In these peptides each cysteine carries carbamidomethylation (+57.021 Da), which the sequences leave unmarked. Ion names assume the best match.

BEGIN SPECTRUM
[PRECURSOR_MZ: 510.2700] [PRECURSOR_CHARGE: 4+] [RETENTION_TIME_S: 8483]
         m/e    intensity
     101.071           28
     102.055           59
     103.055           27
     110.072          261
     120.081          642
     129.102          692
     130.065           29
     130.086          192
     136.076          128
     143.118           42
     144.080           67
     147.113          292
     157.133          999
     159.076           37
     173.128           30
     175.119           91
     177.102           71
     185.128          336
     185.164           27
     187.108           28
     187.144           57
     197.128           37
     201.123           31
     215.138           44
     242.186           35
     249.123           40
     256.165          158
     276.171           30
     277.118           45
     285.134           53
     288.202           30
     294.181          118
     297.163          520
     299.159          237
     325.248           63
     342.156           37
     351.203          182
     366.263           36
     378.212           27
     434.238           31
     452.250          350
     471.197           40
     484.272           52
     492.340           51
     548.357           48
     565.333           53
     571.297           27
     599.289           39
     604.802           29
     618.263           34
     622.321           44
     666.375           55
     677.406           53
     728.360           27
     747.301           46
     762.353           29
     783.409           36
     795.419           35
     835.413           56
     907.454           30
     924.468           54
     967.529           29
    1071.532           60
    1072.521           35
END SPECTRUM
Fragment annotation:
y1	147.113
y2	294.181
y3	351.203
y4	452.250
y5	565.333
y6	666.375
y7	795.419
y8	924.468
y9	1071.532
y10++	604.802
y14++	835.413
b2	185.128
b3	256.165
b9	967.529
b9++	484.272
b11++	622.321
y1-H2O	129.102
y1-NH3	130.086
y2-H2O	276.171
y4-H2O	434.238
y13-H2O++	762.353
b13-H2O++	728.360
a2	157.133
internal-TG	159.076
internal-TL-CO	187.144
internal-TL-H2O	197.128
internal-TL	215.138
internal-LK	242.186
internal-FE-CO	249.123
internal-FE	277.118
internal-FH	285.134
internal-GFH	342.156
internal-EGFH	471.197
E immonium	102.055
H immonium	110.072
F immonium	120.081
Putative peptide: AIALKEGFHFEETLTGFK (firm, 99%)
Modified residues: none
Error: -3.1 ppm
Explained intensity: 73%
Bond coverage: 13 of 17
Measured neutral mass: 2037.051 Da
Stretches of unproven order: A1-I2, K5-F8

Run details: Sampled organism(s): Homo sapiens. Conditions of this sample: material: peripheral blood mononuclear cells; treatment: untreated control; extract: cytoplasmic proteins; method: LC-MS/MS, Q Exactive. The proteins had been digested by trypsin. Fragmented by HCD.